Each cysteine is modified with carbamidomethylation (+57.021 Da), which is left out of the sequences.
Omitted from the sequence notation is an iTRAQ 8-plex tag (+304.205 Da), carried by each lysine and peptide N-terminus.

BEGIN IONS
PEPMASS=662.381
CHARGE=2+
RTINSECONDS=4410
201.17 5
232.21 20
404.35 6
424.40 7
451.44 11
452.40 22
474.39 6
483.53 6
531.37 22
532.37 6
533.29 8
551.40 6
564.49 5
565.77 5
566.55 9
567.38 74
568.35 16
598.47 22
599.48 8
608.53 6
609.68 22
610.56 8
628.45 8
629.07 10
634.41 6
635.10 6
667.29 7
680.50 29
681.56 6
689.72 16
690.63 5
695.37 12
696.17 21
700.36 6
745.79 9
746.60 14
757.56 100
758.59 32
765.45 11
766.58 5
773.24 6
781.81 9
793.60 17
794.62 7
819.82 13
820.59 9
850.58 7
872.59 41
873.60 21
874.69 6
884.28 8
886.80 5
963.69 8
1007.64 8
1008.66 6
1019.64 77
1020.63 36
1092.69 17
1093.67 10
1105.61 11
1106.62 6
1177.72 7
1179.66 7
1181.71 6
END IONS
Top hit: FDLIGLEGR (99%)
Modifications: only the fixed ones
Elemental formula: C53[13C]7H98N15[15N]O17
Calculated monoisotopic mass: 1322.7501 Da
Matched intensity: 49%
Bonds covered: 7 of 8
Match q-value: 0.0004
Protein match: Snf2-related CREBBP activator protein (Srcap, A0A8I5ZYJ1)
Labelled peaks:
  232.21 y2+
  474.39 y4+
  531.37 y5+
  757.56 y7+
  872.59 y8+
  452.40 b1+
  567.38 b2+
  680.50 b3+
  793.60 b4+
  850.58 b5+
  963.69 b6+
  1092.69 b7+
  424.40 a1+
  532.37 y5+ iso1
  568.35 b2+ iso1
  681.56 b3+ iso1
  758.59 y7+ iso1
  794.62 b4+ iso1
  873.60 y8+ iso1
  1093.67 b7+ iso1

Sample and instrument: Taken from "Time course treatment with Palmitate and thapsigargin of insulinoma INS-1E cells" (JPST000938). The sample was taken from Rattus rattus. The sample: material: INS-1E insulinoma cells; strain: INS-1E. Enzyme: trypsin. Instrument and fragmentation method: LTQ Orbitrap Velos, CID. The fragment scans are low resolution (about ±0.5 m/z).